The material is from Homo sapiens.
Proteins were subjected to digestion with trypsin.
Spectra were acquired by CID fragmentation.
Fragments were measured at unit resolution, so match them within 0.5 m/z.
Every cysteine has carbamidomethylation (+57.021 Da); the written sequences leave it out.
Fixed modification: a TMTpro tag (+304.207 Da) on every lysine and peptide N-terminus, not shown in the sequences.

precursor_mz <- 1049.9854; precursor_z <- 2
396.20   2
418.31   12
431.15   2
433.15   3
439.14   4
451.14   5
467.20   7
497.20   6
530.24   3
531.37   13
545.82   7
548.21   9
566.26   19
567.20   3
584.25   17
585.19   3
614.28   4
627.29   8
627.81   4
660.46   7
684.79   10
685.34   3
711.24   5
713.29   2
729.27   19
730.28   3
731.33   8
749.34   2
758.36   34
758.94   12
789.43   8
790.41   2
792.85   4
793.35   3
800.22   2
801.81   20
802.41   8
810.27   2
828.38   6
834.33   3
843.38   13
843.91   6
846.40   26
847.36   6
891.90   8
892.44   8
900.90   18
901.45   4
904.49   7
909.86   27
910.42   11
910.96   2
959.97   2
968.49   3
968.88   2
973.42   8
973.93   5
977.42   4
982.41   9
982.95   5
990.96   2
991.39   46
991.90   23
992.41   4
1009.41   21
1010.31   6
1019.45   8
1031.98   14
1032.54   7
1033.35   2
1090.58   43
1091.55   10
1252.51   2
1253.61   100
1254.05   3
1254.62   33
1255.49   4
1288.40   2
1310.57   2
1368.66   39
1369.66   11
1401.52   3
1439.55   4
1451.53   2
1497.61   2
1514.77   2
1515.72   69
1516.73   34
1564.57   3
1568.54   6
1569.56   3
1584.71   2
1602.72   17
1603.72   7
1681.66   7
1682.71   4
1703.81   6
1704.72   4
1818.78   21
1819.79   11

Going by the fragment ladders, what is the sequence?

From precursor m/z 1049.9854 and charge 2+, the neutral mass comes to 2097.956 Da.

y series | from C-terminus | start H2O + H+ (19.018):
y? 396.20: +377.18 = a gap of unknown composition
y? 497.20: +101.00 = T
y? 584.25: +87.05 = S
y? 731.33: +147.08 = F
y? 846.40: +115.07 = D
y? 1009.41: +163.01 = Y
y? 1310.57: +301.16 = a gap that could be D + W
y? 1439.55: +128.98 = E
y? 1568.54: +128.99 = E
y? 1681.66: +113.12 = L/I
Going from the last y ion to the whole peptide (MH+): 417.30 = L/I with the terminal +304.21

b series (read from the N-terminus; start 1.007, a proton):
b1 418.31: +417.30 = L/I with the terminal +304.21
b2 531.37: +113.06 = L/I
b3 660.46: +129.09 = E
b4 789.43: +128.97 = E
b5 904.49: +115.06 = D
b6 1019.45: +114.96 = D
b7 1090.58: +71.13 = A
b8 1253.61: +163.03 = Y
b9 1368.66: +115.05 = D
b10 1515.72: +147.06 = F
b11 1602.72: +87.00 = S
b12 1703.81: +101.09 = T
b13 1818.78: +114.97 = D
MH+ - H2O - last b ion: 262.17 = a gap that could be D + F, or D + M(+15.99), or M + M, or V + Y

That gives LLEEDDAYDFSTD(262.17 Da); these steps do not settle the rest. Mass does not tell L from I, so L stands for either.

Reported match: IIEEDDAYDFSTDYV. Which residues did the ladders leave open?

- YV: calculated 262.132, observed 262.17
Total: 2097.959 Da calculated, 2097.956 Da from the precursor.

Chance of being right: 0.99
Labelled peaks:
y3	396.20
b1	418.31
y4	497.20
b2	531.37
y5-18	566.26
y5	584.25
y5+i	585.19
b3	660.46
y6-18	713.29
y6	731.33
b4	789.43
b4+i	790.41
y7-18	828.38
y7	846.40
y7+i	847.36
b5	904.49
y8	1009.41
y8+i	1010.31
b6	1019.45
b7	1090.58
b7+i	1091.55
b8	1253.61
y11	1310.57
b9	1368.66
b9+i	1369.66
y12	1439.55
b10-18	1497.61
b10	1515.72
b10+i	1516.73
y13	1568.54
y13+i	1569.56
b11-18	1584.71
b11	1602.72
b11+i	1603.72
y14	1681.66
y14+i	1682.71
b12	1703.81
b12+i	1704.72
b13	1818.78
b13+i	1819.79